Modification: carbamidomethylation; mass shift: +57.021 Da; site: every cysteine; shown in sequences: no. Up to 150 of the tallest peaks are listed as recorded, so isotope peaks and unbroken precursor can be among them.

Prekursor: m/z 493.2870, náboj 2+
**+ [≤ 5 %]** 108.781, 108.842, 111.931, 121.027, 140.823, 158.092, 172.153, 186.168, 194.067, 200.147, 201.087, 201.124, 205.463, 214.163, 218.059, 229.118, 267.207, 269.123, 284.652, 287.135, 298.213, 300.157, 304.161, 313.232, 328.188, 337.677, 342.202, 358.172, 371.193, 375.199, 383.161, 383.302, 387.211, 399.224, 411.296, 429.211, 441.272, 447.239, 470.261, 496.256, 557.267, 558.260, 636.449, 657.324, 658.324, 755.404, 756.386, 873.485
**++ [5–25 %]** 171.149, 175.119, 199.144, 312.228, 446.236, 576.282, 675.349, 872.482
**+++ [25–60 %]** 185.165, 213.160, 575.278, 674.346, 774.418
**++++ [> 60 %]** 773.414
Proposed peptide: LVVVEAAER
Confidence: almost certain, 99%
Chemical formula: C43H76N12O14
Theoretical neutral mass: 984.5604 Da
Intensity explained: 97%
Bonds covered: 8 of 8
Taxon: Ferrimicrobium acidiphilum
Observed mass: 984.559 Da
Fragment matches:
158.092  y1-NH3
171.149  internal VV-CO
172.153  internal VV-CO iso1
175.119  y1
185.165  a2
186.168  a2 iso1
199.144  internal VV
200.147  internal VV iso1
201.087  internal EA
201.124  internal VE-CO
213.160  b2
214.163  b2 iso1
229.118  internal VE
287.135  y2-NH3
298.213  internal VVV
300.157  internal VEA
304.161  y2
312.228  b3
313.232  b3 iso1
328.188  internal VVE
337.677  y6^2
358.172  y3-NH3
371.193  internal VEAA
375.199  y3
383.302  a4
387.211  y7^2
399.224  internal VVEA
411.296  b4
429.211  y4-NH3
446.236  y4
447.239  y4 iso1
557.267  y5-H2O
575.278  y5
576.282  y5 iso1
657.324  y6-NH3
674.346  y6
675.349  y6 iso1
755.404  y7-H2O
756.386  y7-NH3
773.414  y7
774.418  y7 iso1
872.482  y8
873.485  y8 iso1

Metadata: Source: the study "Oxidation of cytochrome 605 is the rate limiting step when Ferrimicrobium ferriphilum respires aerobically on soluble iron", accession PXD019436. The sample under study is from Ferrimicrobium acidiphilum DSM 19497. Sample details: strain: DSM 19497; material: cells. The sample was digested using trypsin. Mass spectrometer Orbitrap Fusion, fragmentation HCD.